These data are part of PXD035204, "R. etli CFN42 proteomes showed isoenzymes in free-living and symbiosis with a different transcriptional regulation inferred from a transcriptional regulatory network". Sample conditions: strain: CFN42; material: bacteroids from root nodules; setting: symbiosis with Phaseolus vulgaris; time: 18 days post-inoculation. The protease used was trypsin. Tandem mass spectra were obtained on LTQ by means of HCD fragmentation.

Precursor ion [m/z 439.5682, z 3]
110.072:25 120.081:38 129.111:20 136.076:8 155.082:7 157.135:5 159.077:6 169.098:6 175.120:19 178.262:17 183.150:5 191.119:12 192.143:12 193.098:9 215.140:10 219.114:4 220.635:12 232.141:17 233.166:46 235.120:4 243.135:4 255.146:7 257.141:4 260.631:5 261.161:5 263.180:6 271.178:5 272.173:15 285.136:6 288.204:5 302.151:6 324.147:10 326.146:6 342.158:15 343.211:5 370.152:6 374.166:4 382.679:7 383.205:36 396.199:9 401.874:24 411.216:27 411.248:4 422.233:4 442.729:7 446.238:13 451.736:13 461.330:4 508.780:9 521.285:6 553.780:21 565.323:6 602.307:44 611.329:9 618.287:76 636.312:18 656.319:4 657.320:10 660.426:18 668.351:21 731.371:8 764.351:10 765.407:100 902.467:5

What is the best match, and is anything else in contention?
  LPGFHPGGNPAPR (secure, 99%)

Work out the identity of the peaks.
| m/z | ion |
|---|---|
| 765.407 | y8 |
| 602.307 | y12++ |
| 120.081 | imm F |
| 383.205 | y8++ |
| 110.072 | imm H |
| 401.874 | y12+++ |
| 553.780 | y11++ |
| 668.351 | y7 |
| 175.120 | y1 |
| 342.158 | internal GFH |
| 272.173 | y2 |
| 451.736 | y9++ |
| 220.635 | y4++ |
| 611.329 | y6 |
| 155.082 | internal PG |
| 255.146 | y2-NH3 |
| 285.136 | internal FH |
| 302.151 | internal PGF |
| 326.146 | internal PGGN |
| 169.098 | internal PA |
| 902.467 | y9 |
| 183.150 | a2 |
| 343.211 | y3 |
| 257.141 | internal FH-CO |
| 235.120 | internal HP |